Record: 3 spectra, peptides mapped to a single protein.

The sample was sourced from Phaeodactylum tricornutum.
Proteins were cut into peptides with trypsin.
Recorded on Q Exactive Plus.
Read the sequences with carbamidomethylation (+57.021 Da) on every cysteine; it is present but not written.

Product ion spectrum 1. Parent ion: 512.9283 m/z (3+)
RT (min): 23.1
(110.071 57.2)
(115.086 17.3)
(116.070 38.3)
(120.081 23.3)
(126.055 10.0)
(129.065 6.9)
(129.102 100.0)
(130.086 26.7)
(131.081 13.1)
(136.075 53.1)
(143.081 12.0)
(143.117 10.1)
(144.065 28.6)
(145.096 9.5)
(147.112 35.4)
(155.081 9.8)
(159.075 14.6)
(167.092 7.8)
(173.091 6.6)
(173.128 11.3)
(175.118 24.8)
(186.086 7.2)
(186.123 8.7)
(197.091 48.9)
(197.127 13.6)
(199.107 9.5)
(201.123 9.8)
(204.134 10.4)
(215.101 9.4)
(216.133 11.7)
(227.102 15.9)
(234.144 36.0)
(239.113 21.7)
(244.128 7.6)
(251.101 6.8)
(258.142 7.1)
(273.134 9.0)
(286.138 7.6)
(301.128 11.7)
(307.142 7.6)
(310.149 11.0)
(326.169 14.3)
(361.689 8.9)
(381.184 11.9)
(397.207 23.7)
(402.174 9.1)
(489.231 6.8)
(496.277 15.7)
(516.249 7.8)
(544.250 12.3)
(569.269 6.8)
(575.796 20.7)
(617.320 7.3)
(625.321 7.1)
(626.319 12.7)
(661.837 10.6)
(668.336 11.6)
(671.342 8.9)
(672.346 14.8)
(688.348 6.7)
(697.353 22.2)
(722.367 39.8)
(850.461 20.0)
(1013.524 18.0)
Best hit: [Acetyl]-TAATHYKPEVYSK - confident
Peak identities: {"110.071": "immonium H", "115.086": "int. AA-CO", "116.070": "a1", "129.102": "y1-H2O", "130.086": "y1-NH3", "136.075": "immonium Y", "143.081": "int. AA", "144.065": "b1", "145.096": "int. AT-CO", "147.112": "y1", "155.081": "int. AT-H2O", "173.091": "int. AT", "197.091": "b2-H2O", "199.107": "y3++", "215.101": "b2", "216.133": "y2-H2O", "227.102": "int. PE", "234.144": "y2", "239.113": "int. TH", "244.128": "int. AAT", "251.101": "int. YS", "258.142": "a3", "273.134": "int. HY-CO", "286.138": "b3", "301.128": "int. HY", "310.149": "int. ATH", "326.169": "int. PEV", "361.689": "y6++", "381.184": "int. AATH", "397.207": "y3", "402.174": "int. THY", "489.231": "int. PEVY", "496.277": "y4", "575.796": "y9++", "617.320": "y10-H2O++", "625.321": "y5", "626.319": "y10++", "661.837": "y11++", "688.348": "y12-H2O++", "697.353": "y12++", "722.367": "y6", "850.461": "y7", "1013.524": "y8"}

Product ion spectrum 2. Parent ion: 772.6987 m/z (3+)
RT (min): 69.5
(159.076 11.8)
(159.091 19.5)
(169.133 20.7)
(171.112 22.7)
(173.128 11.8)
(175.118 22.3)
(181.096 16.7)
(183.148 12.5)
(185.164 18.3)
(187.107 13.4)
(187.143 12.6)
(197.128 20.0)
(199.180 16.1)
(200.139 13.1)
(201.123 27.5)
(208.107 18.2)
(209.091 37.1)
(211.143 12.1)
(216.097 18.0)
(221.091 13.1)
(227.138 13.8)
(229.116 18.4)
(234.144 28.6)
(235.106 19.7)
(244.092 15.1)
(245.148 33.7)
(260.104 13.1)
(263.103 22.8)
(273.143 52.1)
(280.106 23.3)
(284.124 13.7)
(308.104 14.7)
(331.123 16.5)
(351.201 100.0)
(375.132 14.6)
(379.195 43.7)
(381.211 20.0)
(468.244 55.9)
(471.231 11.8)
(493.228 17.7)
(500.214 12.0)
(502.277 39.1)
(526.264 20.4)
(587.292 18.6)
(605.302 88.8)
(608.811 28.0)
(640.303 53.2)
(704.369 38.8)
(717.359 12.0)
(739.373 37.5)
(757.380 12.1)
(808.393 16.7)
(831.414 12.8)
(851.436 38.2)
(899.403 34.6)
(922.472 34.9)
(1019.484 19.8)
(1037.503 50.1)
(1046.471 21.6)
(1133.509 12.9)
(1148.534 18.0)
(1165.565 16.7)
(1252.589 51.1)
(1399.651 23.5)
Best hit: QPGLFDVCFSQDAFVHSFSK - confident
Peak identities: {"171.112": "int. GL", "208.107": "b2-H2O", "209.091": "b2-NH3", "216.097": "int. SQ", "234.144": "y2", "235.106": "int. FS", "244.092": "int. QD", "260.104": "int. VC", "263.103": "int. FD", "308.104": "int. CF", "331.123": "int. SQD", "375.132": "int. DVC", "379.195": "b4-NH3", "381.211": "y3", "468.244": "y4", "471.231": "int. FVHS", "526.264": "b5-NH3", "587.292": "y5-H2O", "605.302": "y5", "640.303": "b6-H2O", "704.369": "y6", "739.373": "b7-H2O", "757.380": "b7", "851.436": "y7", "899.403": "b8-H2O", "922.472": "y8", "1019.484": "y9-H2O", "1037.503": "y9", "1046.471": "b9-H2O", "1133.509": "b10-H2O", "1148.534": "y10-NH3", "1165.565": "y10", "1252.589": "y11", "1399.651": "y12"}

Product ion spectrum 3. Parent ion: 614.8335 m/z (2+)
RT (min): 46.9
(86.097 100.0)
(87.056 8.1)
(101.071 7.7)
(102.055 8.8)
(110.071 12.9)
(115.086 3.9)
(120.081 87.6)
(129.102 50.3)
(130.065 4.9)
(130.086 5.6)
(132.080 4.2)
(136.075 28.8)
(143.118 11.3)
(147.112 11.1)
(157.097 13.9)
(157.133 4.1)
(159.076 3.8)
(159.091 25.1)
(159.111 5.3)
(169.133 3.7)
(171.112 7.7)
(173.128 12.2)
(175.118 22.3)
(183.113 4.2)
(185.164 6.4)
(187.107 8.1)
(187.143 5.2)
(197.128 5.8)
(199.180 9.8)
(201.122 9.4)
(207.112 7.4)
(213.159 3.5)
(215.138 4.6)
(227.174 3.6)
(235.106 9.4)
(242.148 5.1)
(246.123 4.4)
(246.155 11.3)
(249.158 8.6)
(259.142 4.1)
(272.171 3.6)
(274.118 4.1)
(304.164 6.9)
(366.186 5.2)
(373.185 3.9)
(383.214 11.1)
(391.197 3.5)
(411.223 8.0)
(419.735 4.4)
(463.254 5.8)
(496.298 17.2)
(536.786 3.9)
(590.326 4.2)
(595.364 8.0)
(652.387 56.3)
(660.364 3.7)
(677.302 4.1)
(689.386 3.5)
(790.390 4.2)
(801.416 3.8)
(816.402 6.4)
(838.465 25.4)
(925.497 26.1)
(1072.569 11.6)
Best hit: GVFSWGVIHAR - confident
Peak identities: {"86.097": "immonium L/I", "110.071": "immonium H", "120.081": "immonium F", "129.102": "a2", "157.097": "b2", "159.091": "immonium W", "175.118": "y1", "185.164": "int. VI-CO", "207.112": "int. FS-CO", "213.159": "int. VI", "235.106": "int. FS", "246.123": "int. SW-CO", "246.155": "y2", "274.118": "int. SW", "304.164": "b3", "366.186": "y3-NH3", "373.185": "b4-H2O", "383.214": "y3", "391.197": "b4", "411.223": "y7-NH3++", "419.735": "y7++", "463.254": "y8++", "496.298": "y4", "536.786": "y9++", "595.364": "y5", "652.387": "y6", "838.465": "y7", "925.497": "y8", "1072.569": "y9"}

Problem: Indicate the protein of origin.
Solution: Methyltransferase domain-containing protein (PTTT1_LOCUS41495, A0A8J9SFU0).

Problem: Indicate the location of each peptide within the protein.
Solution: TAATHYKPEVYSK (2-14), QPGLFDVCFSQDAFVHSFSK (164-183), GVFSWGVIHAR (302-312).

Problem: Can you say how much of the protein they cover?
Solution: Residue count: 44 covered of 315 total (14%).